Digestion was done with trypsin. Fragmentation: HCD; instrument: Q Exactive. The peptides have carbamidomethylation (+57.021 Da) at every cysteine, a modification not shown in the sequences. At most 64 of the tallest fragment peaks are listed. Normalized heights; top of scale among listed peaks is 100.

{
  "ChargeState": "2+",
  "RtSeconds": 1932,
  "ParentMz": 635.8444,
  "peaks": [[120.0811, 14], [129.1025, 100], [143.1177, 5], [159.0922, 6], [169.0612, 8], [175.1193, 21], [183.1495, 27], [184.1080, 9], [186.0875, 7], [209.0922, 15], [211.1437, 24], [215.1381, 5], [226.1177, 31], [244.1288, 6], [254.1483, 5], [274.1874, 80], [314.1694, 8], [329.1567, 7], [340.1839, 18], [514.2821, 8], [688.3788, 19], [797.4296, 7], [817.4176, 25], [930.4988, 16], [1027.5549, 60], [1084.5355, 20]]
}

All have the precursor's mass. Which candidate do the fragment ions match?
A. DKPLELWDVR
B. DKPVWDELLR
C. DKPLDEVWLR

DKPLELWDVR, labeled A. Matched b and y ions: 8 for A, 5 for B and 6 for C.

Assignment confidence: secure
Peak identities:
159.09,imm W
175.12,y1+
183.15,int. PL-CO
211.14,int. PL
226.12,b2-H2O+
244.13,b2+
274.19,y2+
340.18,b6-NH3++
514.28,y8++
688.38,y5+
817.42,y6+
930.50,y7+
1027.55,y8+